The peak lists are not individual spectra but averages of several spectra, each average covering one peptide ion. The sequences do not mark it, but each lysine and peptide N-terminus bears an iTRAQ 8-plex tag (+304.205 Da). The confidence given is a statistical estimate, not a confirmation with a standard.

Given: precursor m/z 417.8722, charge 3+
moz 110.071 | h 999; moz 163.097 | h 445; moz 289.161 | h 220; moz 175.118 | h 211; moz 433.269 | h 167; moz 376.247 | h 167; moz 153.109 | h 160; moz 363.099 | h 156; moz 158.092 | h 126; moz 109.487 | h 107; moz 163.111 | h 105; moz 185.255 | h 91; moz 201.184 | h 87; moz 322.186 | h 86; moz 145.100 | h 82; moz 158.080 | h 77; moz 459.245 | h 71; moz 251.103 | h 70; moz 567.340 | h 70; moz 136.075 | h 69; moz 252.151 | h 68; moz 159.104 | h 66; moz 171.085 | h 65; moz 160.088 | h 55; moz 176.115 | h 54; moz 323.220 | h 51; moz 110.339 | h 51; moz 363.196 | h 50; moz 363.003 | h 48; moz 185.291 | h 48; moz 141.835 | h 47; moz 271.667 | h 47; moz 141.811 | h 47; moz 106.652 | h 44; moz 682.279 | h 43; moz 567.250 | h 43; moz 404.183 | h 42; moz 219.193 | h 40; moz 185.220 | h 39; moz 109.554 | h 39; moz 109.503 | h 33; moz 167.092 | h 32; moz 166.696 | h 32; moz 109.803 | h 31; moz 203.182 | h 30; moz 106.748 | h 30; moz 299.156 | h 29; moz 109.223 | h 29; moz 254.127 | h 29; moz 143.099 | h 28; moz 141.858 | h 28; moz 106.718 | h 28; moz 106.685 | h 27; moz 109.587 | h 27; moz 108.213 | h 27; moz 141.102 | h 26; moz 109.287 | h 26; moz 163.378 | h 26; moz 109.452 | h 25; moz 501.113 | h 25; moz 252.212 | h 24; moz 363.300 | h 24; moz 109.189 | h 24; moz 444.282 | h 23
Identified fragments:
* 175.118 = y1
* 289.161 = y3
* 404.183 = y4
* 567.250 = y5
* 682.279 = y6
* 376.247 = b1
* 433.269 = b2
* 158.092 = y1-NH3
* 110.071 = imm H
* 136.075 = imm Y
Sequence: AGHDYDGGR
Confidence in the match: near certain, 99%
Molecular formula: C45[13C]7H78N17[15N]O18
Theoretical neutral mass: 1250.5947 Da
Matched intensity: 40%
Organism: Arabidopsis thaliana
Order not fixed by the main ion series: none

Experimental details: The origin of the sample is Arabidopsis thaliana. Tandem mass spectra were obtained by HCD.